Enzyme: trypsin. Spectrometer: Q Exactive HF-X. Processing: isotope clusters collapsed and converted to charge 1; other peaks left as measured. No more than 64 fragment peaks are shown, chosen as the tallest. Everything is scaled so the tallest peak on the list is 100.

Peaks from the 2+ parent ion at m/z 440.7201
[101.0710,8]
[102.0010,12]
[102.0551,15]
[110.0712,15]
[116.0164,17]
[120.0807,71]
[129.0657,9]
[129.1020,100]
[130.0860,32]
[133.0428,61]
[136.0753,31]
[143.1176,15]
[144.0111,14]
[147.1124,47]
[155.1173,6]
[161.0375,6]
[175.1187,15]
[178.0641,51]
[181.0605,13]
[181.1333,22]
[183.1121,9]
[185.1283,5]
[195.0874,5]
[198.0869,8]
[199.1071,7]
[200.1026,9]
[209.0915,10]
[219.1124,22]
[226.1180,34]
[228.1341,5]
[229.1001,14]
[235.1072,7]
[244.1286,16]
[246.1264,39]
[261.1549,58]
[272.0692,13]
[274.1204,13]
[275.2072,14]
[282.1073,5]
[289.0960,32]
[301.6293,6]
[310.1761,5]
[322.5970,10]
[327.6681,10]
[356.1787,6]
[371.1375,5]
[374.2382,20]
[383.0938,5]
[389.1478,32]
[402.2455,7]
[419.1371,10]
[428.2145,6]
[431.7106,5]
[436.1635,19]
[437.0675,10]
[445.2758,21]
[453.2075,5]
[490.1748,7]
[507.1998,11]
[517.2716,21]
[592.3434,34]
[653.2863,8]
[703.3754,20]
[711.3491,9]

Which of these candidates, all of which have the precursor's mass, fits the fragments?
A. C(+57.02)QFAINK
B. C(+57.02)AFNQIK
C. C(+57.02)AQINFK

Option: A; peptide: C(+57.02)QFAINK.

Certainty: 99%
Annotation: 147.1124 is y1 | 261.1549 is y2 | 374.2382 is y3 | 445.2758 is y4 | 592.3434 is y5 | 289.0960 is b2 | 436.1635 is b3 | 507.1998 is b4 | 129.1020 is y1-H2O | 130.0860 is y1-NH3 | 244.1286 is y2-NH3 | 703.3754 is y6-NH3 | 272.0692 is b2-NH3 | 419.1371 is b3-NH3 | 490.1748 is b4-NH3 | 133.0428 is a1 | 431.7106 is precursor-H2O++ | 185.1283 is int(AI) | 219.1124 is int(FA) | 228.1341 is int(IN) | 101.0710 is Imm-Q | 120.0807 is Imm-F